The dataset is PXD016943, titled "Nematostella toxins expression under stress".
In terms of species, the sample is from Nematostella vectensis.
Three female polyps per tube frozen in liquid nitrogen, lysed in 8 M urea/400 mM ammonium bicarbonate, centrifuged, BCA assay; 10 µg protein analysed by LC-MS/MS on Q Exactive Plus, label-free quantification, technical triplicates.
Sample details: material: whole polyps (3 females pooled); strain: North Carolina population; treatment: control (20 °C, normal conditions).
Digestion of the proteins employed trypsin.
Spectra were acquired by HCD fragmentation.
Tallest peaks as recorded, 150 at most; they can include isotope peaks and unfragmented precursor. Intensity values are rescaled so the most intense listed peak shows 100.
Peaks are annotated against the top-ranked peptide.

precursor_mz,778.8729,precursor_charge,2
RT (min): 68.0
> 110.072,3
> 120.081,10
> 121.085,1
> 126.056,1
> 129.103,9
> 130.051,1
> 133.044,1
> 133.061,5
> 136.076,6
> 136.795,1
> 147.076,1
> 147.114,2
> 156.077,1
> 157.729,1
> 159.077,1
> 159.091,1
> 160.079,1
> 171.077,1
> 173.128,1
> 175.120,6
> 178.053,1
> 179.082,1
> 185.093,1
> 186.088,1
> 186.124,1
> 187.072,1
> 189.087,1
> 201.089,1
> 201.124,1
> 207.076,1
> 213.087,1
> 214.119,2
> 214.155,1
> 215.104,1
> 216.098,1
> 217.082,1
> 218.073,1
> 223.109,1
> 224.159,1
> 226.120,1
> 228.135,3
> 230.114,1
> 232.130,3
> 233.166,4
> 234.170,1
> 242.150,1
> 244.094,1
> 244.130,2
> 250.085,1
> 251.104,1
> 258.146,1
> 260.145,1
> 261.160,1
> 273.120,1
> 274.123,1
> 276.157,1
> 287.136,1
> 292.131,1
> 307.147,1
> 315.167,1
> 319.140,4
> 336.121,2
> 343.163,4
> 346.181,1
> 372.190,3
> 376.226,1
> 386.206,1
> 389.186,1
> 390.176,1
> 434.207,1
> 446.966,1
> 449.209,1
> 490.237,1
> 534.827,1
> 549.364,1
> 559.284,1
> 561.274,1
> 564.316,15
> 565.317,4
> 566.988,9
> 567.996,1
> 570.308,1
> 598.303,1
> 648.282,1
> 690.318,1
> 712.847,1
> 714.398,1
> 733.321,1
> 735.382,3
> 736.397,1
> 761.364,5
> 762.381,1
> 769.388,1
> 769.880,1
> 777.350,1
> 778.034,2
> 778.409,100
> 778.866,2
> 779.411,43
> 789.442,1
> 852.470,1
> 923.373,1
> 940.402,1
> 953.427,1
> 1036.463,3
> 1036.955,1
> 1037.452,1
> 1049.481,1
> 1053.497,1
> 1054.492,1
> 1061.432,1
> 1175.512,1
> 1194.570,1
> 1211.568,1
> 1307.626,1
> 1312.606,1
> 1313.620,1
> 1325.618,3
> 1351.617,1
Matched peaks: y1 +N (133.061); y2 +V (232.130); y3 +N (346.181); b2 +MK (260.145); b3 +E (389.186); b4 +T (490.237); b5 +A (561.274); b6 +E (690.318); b8 +SY (940.402); b9 +L (1053.497); b11 +GT (1211.568); b12 +N (1325.618); b13++ +V (712.847); y2-H2O (214.119); y2-NH3 (215.104); y7-H2O (762.381); y10-H2O (1049.481); b8-NH3 (923.373); b9-NH3 (1036.463); p++ (778.866); Imm-Y (136.076); b9 M+1 (1054.492)
Sequence: MKETAESYLGTNVN [confident]
Mods: none
Monoisotopic mass: 1555.7188 Da
Explained intensity: 11%
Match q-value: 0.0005
From protein: Stress-70 protein, mitochondrial (NEMVEDRAFT_v1g86017, A7RLN7)
Protein positions: 133-146
Organism: Nematostella vectensis
Neutral mass: 1555.731 Da
Specificity: one end was not made by the enzyme
Residues whose order the peaks leave open: M1-K2, S7-Y8, G10-T11